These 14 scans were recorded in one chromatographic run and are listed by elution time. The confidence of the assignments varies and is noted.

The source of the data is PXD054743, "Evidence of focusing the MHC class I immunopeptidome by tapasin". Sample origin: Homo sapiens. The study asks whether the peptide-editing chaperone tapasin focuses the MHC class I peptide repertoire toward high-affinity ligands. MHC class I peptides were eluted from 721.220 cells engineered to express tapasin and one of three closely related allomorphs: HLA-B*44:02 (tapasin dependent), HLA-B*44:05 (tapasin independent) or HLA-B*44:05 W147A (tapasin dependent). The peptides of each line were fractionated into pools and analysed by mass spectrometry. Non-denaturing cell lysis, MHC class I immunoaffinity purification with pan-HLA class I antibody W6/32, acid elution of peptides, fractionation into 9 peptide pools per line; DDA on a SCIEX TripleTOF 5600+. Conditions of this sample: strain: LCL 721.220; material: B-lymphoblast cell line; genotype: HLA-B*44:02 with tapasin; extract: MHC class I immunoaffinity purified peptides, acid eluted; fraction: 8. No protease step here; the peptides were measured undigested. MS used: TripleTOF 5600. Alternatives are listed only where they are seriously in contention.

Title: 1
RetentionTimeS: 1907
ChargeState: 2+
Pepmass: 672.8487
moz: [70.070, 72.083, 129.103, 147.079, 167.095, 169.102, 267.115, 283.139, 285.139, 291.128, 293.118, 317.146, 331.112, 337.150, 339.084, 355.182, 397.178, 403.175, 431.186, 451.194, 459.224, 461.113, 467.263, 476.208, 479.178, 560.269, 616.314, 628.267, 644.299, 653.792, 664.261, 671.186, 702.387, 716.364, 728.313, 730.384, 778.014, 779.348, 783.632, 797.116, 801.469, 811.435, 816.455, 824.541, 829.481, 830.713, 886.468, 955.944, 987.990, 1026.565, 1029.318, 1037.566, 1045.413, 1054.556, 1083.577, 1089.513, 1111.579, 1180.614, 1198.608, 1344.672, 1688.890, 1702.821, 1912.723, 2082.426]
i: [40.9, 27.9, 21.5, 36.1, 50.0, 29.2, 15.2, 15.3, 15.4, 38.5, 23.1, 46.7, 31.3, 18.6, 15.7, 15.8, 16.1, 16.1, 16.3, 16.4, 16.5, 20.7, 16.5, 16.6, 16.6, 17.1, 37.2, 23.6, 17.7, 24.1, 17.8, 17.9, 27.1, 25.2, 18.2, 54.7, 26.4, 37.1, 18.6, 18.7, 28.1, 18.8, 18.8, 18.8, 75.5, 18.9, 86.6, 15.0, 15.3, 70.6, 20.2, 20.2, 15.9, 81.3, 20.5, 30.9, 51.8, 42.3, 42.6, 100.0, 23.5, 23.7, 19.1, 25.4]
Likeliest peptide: LPYRAEVGPAGSQ
Estimated confidence: fairly high, 90%
Also possible: -
Explained intensity: 36% | Precursor neutral mass: 1343.683 Da
Peak annotations:
72.083	imm. V
147.079	y1
283.139	int GPAG
291.128	y3
459.224	y5
616.314	y12(2+)
702.387	a6
716.364	int PYRAEV
730.384	b6
811.435	b7-H2O
886.468	b8
1026.565	a10
1054.556	b10
1111.579	b11
1180.614	b12-H2O
1198.608	b12

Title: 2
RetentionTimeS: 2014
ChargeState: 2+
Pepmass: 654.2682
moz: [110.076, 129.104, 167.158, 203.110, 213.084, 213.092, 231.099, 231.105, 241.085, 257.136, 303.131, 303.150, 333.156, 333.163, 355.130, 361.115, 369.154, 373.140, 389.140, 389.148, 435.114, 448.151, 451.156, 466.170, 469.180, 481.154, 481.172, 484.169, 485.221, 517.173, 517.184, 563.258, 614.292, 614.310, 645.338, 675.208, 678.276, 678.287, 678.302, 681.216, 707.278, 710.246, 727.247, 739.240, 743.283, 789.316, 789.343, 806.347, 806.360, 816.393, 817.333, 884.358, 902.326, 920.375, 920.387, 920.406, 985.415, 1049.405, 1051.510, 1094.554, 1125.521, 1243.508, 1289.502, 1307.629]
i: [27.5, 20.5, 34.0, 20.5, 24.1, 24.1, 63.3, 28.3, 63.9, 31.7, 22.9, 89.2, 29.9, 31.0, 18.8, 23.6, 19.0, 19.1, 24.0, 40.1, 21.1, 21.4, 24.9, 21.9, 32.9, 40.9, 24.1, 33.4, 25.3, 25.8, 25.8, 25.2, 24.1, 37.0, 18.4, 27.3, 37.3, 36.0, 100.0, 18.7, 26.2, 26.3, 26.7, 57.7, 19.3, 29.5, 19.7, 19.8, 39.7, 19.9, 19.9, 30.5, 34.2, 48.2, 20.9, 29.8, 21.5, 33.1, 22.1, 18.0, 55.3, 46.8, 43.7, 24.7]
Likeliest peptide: EEENQDLM(+15.99)HF
Estimated confidence: high, 99%
Also possible: -
Explained intensity: 17% | Precursor neutral mass: 1306.522 Da
Peak annotations:
231.099	a2
241.085	b2-H2O
484.169	b4-H2O
563.258	y4
614.292	y5-CH4SO
678.287	y5
727.247	b6-H2O
789.316	y6-NH3
806.347	y6
920.387	y7

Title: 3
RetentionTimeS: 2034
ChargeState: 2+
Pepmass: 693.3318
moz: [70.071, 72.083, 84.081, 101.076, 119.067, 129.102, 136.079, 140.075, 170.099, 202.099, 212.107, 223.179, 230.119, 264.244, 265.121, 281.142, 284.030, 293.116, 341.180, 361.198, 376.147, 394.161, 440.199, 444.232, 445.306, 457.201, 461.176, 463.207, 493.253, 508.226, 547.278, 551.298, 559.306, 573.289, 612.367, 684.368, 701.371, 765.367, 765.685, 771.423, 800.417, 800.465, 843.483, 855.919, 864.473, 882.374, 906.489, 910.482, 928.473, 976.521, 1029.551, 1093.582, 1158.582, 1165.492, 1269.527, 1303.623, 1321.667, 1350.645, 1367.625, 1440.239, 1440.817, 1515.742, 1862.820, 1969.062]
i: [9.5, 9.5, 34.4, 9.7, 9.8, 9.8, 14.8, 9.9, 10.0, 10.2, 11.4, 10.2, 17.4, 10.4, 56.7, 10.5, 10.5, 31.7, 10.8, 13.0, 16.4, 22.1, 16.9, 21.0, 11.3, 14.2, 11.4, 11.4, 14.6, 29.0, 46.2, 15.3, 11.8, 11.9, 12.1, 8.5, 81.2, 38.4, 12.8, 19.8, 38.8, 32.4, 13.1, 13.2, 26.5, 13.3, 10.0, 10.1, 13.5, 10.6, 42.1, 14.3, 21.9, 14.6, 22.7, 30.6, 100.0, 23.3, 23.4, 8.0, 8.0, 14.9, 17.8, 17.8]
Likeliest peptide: YETQVKEM(+15.99)RW
Estimated confidence: medium, 80%
Also possible: -
Precursor neutral mass: 1384.649 Da
Peak annotations:
72.083	imm. V
84.081	imm. K-NH3
265.121	a2
293.116	b2
361.198	y2
376.147	b3-H2O
394.161	b3
444.232	y3-CH4SO
508.226	y3
547.278	y8(2+)
701.371	y5-CH4SO
765.367	y5
1029.551	y8-CH4SO
1158.582	y9-CH4SO

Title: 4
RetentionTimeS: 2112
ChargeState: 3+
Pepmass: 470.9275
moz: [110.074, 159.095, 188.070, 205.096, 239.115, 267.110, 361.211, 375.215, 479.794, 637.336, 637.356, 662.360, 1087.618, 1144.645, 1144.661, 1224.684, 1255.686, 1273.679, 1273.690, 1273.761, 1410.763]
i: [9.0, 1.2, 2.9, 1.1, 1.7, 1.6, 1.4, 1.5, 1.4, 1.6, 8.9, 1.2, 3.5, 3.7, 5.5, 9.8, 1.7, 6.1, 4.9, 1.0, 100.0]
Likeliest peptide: HELRNVIRSTW
Estimated confidence: fairly high, 90%
Also possible: -
Explained intensity: 82% | Precursor neutral mass: 1409.761 Da
Peak annotations:
110.074	imm. H
205.096	y1
239.115	a2
267.110	b2
637.356	y10(2+)
662.360	y5
1087.618	b9-H2O
1144.661	y9
1255.686	y10-H2O
1273.690	y10
1410.763	parent

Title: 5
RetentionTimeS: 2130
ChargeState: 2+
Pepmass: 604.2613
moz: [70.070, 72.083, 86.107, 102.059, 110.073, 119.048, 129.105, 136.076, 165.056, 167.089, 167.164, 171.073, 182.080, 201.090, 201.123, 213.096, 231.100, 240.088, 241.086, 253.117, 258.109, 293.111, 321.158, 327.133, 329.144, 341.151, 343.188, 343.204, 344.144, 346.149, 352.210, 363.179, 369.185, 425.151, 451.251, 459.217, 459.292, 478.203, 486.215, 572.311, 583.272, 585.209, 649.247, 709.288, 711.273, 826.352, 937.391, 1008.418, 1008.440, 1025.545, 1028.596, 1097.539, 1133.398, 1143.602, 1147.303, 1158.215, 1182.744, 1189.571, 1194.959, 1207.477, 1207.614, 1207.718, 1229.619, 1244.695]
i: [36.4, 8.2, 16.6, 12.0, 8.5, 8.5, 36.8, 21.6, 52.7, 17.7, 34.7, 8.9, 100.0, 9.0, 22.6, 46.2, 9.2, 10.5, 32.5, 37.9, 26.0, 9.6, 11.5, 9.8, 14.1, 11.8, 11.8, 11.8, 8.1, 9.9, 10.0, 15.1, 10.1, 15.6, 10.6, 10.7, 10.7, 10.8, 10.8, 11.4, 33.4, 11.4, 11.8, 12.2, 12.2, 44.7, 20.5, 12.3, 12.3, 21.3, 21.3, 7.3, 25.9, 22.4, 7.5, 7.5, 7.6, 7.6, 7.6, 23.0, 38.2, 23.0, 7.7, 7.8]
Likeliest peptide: EENPDLQEAY
Estimated confidence: fairly high, 90%
Also possible: -
Explained intensity: 29% | Precursor neutral mass: 1206.508 Da
Peak annotations:
136.076	imm. Y
182.080	y1
231.100	a2
241.086	b2-H2O
253.117	y2
329.144	int QEA
583.272	int PDLQE
585.209	b5
826.352	b7
937.391	b8-H2O
1008.418	b9-H2O

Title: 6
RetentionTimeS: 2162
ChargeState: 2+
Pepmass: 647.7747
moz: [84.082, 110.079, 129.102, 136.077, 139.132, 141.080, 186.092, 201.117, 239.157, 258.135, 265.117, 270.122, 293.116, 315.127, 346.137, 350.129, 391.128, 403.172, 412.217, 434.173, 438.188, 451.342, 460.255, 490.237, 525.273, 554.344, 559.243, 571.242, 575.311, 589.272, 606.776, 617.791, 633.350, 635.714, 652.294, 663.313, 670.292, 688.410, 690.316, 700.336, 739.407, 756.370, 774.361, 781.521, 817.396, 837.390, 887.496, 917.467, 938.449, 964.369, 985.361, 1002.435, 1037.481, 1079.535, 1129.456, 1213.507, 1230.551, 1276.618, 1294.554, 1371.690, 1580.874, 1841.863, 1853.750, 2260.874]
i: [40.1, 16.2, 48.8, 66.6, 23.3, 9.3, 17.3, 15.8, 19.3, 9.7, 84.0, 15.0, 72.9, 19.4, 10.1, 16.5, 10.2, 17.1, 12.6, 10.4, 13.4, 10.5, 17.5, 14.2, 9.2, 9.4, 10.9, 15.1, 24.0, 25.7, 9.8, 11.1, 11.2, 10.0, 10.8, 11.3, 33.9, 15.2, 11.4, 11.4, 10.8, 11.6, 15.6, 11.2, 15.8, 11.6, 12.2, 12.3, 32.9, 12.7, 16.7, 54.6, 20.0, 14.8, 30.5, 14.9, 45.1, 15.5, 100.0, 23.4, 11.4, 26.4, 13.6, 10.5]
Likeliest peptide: YEGQFKDNM(+15.99)F
Estimated confidence: fairly high, 90%
Also possible: -
Explained intensity: 29% | Precursor neutral mass: 1293.535 Da
Peak annotations:
84.082	imm. K-NH3
136.077	imm. Y
265.117	a2
293.116	b2
350.129	b3
670.292	y5
1002.435	y8
1129.456	b9

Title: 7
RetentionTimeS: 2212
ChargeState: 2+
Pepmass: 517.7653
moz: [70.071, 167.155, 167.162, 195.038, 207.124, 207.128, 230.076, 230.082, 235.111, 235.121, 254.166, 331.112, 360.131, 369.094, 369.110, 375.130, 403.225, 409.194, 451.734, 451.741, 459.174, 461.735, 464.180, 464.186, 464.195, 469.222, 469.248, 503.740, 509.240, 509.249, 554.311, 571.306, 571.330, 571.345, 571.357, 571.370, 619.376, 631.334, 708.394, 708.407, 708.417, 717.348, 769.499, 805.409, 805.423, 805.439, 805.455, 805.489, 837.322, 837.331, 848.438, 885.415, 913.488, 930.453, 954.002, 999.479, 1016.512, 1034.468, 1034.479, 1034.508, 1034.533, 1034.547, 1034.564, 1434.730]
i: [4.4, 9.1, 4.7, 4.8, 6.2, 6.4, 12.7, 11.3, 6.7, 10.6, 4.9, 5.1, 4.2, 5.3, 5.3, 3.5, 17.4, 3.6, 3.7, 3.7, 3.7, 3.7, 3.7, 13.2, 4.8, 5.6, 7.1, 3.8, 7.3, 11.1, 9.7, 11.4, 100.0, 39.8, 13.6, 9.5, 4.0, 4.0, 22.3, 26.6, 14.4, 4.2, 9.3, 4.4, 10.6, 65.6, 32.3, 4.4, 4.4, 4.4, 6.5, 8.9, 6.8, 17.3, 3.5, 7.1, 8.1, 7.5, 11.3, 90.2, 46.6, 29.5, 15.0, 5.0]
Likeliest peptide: DNPHPRLW
Estimated confidence: high, 98%
Also possible: -
Explained intensity: 41% | Precursor neutral mass: 1033.516 Da
Peak annotations:
230.076	b2
403.225	y6(2+)
451.734	y7-NH3(2+)
464.186	b4
509.249	parent-NH3(2+)
554.311	y4-NH3
571.330	y4
708.394	y5
717.348	b6
805.439	y6
1034.508	parent

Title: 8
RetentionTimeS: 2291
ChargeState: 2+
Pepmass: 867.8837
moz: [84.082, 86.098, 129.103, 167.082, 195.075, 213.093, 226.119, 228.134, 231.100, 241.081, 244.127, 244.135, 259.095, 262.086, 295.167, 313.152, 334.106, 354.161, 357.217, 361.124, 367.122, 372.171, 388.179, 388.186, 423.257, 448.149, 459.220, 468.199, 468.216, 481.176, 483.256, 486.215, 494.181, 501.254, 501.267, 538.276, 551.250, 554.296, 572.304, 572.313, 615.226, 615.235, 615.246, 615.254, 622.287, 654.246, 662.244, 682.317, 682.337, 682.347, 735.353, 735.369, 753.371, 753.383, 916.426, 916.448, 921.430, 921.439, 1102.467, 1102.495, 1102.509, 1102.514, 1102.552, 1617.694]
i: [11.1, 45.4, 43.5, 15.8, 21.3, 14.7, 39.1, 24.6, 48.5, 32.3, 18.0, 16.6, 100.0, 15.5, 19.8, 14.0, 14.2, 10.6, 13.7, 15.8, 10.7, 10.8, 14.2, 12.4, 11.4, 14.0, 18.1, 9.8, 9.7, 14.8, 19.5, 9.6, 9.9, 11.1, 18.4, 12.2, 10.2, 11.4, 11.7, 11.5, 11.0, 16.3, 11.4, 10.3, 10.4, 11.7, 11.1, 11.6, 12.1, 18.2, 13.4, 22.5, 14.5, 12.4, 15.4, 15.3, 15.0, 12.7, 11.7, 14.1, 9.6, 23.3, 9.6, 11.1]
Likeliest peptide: EEINM(+15.99)GEYAGSDKLY
Estimated confidence: high, 99%
Also possible: -
Explained intensity: 40% | Precursor neutral mass: 1733.753 Da
Peak annotations:
84.082	imm. K-NH3
86.098	imm. L/I
231.100	a2
241.081	b2-H2O
259.095	b2
295.167	y2
334.106	int M(+15.99)GE
354.161	b3-H2O
357.217	int DKL
372.171	b3
388.186	int GSDK
423.257	y3
448.149	int NM(+15.99)GE
468.216	b4-H2O
486.215	b4
615.246	b5-H2O
682.337	y6
735.369	y7-H2O
753.383	y7
916.448	y8
1102.509	y10

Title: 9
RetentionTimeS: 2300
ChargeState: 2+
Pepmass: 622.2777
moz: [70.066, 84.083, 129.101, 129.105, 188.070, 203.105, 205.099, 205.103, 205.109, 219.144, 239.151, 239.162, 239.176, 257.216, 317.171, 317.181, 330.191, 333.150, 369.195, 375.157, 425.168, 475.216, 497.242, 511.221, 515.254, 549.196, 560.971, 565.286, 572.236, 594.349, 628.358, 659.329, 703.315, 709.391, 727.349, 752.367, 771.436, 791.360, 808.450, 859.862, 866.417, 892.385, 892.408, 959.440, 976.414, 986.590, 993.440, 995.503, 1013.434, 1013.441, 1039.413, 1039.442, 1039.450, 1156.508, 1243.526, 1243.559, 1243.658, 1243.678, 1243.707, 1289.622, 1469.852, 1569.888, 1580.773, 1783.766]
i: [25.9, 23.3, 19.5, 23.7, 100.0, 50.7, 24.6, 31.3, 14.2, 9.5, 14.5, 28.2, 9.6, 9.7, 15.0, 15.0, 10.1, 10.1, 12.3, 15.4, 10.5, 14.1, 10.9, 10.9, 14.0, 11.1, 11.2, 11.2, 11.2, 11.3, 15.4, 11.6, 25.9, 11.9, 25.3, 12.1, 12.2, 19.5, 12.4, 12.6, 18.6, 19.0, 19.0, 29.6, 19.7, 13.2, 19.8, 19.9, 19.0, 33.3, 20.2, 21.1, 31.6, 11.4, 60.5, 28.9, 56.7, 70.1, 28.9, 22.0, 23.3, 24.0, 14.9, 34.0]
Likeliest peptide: TEM(+15.99)NGKNTFW
Estimated confidence: high, 99%
Also possible: -
Explained intensity: 15% | Precursor neutral mass: 1242.541 Da
Peak annotations:
203.105	a2
205.099	y1
511.221	b9-H2O(2+)
549.196	b5
752.367	y6
866.417	y7
892.385	b8
1013.441	y8
1039.450	b9

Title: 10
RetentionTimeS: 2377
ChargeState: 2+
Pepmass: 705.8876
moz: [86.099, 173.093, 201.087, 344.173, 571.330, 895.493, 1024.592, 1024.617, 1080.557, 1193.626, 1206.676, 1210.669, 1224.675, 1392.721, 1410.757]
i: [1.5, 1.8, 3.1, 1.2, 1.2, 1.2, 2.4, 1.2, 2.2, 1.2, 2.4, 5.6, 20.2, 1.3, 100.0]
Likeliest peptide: AELGQGRQPLRW
Estimated confidence: fairly high, 90%
Also possible: -
Explained intensity: 82% | Precursor neutral mass: 1409.761 Da
Peak annotations:
86.099	imm. L/I
173.093	a2
201.087	b2
344.173	y2-NH3
571.330	y4
895.493	y7-NH3
1080.557	y9-NH3
1206.676	b11
1210.669	y10
1410.757	parent

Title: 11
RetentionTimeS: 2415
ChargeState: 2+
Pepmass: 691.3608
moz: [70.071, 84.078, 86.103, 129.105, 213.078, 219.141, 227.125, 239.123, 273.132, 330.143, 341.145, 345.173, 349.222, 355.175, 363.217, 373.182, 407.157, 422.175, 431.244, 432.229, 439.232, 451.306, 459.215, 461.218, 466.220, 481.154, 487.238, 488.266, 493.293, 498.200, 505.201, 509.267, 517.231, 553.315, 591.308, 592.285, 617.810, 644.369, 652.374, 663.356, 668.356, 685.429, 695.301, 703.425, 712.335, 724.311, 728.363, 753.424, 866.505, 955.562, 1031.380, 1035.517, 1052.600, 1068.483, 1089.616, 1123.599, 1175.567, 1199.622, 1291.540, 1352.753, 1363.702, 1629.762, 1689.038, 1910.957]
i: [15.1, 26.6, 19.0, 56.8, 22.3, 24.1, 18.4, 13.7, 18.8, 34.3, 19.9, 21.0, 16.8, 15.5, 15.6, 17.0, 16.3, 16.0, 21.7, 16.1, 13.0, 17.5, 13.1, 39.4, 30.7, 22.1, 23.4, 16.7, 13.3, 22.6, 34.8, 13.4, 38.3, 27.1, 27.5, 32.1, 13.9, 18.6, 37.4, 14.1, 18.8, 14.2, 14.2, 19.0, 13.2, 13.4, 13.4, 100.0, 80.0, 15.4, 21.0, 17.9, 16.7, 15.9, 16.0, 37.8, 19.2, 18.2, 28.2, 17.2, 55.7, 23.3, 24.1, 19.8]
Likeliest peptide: EEAWITVSKRY
Estimated confidence: high, 99%
Also possible: -
Explained intensity: 19% | Precursor neutral mass: 1380.707 Da
Peak annotations:
498.200	b4-H2O
553.315	y4
652.374	y5
712.335	b6-H2O
753.424	y6
866.505	y7
1052.600	y8

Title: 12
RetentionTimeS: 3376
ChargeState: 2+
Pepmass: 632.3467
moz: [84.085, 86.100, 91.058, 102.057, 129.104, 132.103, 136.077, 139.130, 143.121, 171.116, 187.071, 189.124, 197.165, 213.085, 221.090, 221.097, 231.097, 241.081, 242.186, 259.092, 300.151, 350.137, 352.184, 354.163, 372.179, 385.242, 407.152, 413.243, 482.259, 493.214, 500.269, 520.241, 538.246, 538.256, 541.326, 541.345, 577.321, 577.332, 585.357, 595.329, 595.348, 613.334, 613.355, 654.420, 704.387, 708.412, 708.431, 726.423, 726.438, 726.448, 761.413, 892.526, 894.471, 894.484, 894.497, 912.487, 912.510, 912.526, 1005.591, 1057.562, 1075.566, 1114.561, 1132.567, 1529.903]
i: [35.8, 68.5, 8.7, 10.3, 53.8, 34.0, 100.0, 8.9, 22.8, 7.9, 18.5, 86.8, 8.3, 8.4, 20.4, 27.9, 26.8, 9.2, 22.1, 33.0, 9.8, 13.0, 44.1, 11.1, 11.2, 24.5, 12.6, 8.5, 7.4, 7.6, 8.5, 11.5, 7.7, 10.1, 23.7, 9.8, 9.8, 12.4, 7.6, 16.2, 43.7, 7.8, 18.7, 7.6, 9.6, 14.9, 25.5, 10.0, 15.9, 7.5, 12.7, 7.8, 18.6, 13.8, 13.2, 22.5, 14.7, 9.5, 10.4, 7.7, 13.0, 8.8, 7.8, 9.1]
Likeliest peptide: no confident match
Precursor neutral mass: 1262.679 Da

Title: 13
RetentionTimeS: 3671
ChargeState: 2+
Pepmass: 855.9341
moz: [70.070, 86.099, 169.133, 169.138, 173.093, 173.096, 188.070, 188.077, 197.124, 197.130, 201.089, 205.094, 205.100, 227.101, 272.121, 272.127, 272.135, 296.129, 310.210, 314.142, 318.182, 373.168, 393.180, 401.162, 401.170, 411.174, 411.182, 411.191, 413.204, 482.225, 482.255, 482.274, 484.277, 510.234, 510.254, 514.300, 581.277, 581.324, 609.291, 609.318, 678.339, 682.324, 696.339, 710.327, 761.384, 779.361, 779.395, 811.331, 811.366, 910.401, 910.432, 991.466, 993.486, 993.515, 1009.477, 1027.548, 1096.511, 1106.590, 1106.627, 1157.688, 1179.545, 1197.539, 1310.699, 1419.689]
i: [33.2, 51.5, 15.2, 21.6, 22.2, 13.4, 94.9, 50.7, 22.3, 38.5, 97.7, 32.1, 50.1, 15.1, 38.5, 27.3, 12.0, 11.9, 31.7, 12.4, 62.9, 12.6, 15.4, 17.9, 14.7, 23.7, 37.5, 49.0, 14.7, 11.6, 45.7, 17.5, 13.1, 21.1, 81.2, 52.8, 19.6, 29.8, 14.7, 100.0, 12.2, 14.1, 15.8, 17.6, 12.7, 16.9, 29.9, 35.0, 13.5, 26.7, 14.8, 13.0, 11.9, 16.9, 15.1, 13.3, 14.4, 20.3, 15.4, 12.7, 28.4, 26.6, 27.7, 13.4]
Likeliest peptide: AEAEPPSEVVSTPVLW
Estimated confidence: high, 99%
Also possible: -
Explained intensity: 37% | Precursor neutral mass: 1709.854 Da
Peak annotations:
86.099	imm. L/I
173.093	a2
201.089	b2
205.100	y1
272.127	b3
310.210	int PVL
318.182	y2
401.170	b4
413.204	int PSEV
510.254	int PPSEV
514.300	y4
811.331	b8
910.401	b9
991.466	b10-H2O
1009.477	b10
1096.511	b11
1179.545	b12-H2O
1310.699	y12

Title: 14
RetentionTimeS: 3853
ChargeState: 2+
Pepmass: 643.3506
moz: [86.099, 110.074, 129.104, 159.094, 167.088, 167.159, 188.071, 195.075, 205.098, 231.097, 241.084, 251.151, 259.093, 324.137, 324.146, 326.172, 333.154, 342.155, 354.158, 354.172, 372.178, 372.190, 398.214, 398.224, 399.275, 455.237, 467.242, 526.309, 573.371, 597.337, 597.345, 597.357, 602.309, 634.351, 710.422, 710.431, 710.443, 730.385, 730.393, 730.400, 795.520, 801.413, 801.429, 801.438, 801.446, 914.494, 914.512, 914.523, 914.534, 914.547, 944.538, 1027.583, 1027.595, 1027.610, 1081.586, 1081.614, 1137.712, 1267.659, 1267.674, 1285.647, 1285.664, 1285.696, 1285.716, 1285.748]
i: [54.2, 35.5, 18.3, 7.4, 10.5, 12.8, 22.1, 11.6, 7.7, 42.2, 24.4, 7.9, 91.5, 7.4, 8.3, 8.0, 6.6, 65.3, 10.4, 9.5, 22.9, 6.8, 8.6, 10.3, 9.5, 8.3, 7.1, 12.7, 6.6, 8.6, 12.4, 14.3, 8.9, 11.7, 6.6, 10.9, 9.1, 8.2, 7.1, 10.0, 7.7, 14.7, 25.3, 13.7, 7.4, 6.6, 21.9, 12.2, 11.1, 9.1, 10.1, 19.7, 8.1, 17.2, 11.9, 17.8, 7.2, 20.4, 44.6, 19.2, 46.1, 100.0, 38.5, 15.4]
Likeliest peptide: EEILAKFLHW
Estimated confidence: high, 99%
Also possible: -
Explained intensity: 51% | Precursor neutral mass: 1284.687 Da
Peak annotations:
86.099	imm. L/I
110.074	imm. H
159.094	imm. W
205.098	y1
231.097	a2
241.084	b2-H2O
251.151	int LH
259.093	b2
324.146	y2-H2O
342.155	y2
354.172	b3-H2O
372.178	b3
455.237	y3
467.242	b4-H2O
602.309	y4
634.351	parent-H2O(2+)
730.400	y5
801.438	y6
914.523	y7
944.538	b8
1027.610	y8
1081.614	b9
1285.696	parent